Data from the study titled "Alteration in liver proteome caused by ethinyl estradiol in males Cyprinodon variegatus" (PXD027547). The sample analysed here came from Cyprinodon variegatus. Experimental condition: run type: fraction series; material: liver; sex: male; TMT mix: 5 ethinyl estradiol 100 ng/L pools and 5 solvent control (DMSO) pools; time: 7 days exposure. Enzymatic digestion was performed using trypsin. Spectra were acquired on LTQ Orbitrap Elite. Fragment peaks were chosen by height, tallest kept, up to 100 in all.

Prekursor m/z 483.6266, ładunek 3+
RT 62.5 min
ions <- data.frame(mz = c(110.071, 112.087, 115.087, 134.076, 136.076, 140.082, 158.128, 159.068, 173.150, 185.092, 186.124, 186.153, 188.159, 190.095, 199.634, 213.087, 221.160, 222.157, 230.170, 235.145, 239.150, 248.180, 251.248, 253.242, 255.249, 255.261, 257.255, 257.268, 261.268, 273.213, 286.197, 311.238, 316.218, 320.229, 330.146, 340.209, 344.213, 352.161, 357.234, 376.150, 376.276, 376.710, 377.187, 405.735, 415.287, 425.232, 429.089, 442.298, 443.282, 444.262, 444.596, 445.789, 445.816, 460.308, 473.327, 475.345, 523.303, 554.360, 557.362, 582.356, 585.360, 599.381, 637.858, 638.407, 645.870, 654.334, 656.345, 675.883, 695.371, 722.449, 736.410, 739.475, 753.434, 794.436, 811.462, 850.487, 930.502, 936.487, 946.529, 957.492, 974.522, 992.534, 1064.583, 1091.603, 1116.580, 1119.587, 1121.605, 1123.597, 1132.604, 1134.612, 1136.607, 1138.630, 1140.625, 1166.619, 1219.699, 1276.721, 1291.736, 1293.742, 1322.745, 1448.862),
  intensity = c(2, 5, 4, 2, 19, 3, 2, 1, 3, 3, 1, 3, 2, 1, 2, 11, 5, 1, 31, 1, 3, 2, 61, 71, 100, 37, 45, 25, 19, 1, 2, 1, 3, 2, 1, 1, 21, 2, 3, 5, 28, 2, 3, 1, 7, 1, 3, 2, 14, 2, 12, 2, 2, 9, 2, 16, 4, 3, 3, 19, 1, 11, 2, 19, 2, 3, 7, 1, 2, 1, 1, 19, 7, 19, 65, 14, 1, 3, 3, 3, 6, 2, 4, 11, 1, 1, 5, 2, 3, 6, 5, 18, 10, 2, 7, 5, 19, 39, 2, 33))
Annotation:
- 376.276: y1 +K(+229.16)
- 475.345: y2 +V
- 638.407: y3 +Y
- 753.434: y4 +D
- 850.487: y5 +P
- 344.213: b1 +(+229.16)-N
- 443.282: b2 +V
- 599.381: b3 +R
- 811.462: b5 +PD
- 974.522: b6 +Y
- 736.410: y4-17
- 582.356: b3-17
- 340.209: b4-17^2
- 794.436: b5-17
- 957.492: b6-17
- 316.218: a1
- 415.287: a2
- 946.529: a6
- 1448.862: precursor
- 376.150: internal PDY
- 112.087: imm(R-17)
- 136.076: imm(Y)
- 230.170: cleaved tag
Sequences that fit:
- (+229.16)-NVRPDYVK(+229.16) (0.99)
Modifications: a TMT 6/10/11-plex tag on the N-terminus and a TMT 6/10/11-plex tag on K8 | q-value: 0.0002 | Observed mass: 1447.858 Da | Stretches of unproven order: none